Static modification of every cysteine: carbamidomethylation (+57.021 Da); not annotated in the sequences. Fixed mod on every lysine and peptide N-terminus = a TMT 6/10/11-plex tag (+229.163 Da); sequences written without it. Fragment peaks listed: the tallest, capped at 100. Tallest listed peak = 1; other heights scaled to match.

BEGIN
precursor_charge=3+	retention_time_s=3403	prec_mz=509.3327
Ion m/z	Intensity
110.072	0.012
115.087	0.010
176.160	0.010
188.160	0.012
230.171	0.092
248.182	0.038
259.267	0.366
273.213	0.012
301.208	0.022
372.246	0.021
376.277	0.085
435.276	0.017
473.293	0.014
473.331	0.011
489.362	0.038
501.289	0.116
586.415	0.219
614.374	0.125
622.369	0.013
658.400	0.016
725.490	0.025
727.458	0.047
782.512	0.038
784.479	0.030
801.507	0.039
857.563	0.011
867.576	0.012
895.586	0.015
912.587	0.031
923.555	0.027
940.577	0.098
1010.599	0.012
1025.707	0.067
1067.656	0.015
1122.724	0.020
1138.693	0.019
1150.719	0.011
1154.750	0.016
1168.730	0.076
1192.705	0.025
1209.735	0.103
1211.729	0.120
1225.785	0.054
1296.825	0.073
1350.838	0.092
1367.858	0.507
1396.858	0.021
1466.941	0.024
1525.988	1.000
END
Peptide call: AAELLGRPLK (prob. 99%)
PTMs: only the fixed ones
Elemental formula: C64[13C]8H126N16[15N]2O17
Theoretical neutral mass: 1524.9757 Da
Precursor mass error: +0.3 ppm
Bonds covered: 9 of 9
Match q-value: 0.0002
Protein's organism: Bacillus subtilis
Observed mass: 1524.976 Da
Annotated peaks: precursor+ (1525.988); y3+ (586.415); b4+ (614.374); b3+ (501.289); b7+ (940.577); cleaved tag (230.171); y1+ (376.277); y7+ (1025.707); y9+ (1225.785); b5+ (727.458); y2+ (489.362); y5-NH3+ (782.512); a7+ (912.587); b6+ (784.479); b7-NH3+ (923.555); y4-NH3+ (725.490); b1+ (301.208); b2+ (372.246); a9+ (1122.724); y8+ (1154.750); a3+ (473.293); a1+ (273.213); b9+ (1150.719)

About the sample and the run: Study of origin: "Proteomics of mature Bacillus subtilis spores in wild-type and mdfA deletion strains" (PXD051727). The sample material stems from Bacillus subtilis PY79. The digest was prepared with trypsin. The mass spectrometer was Orbitrap Fusion.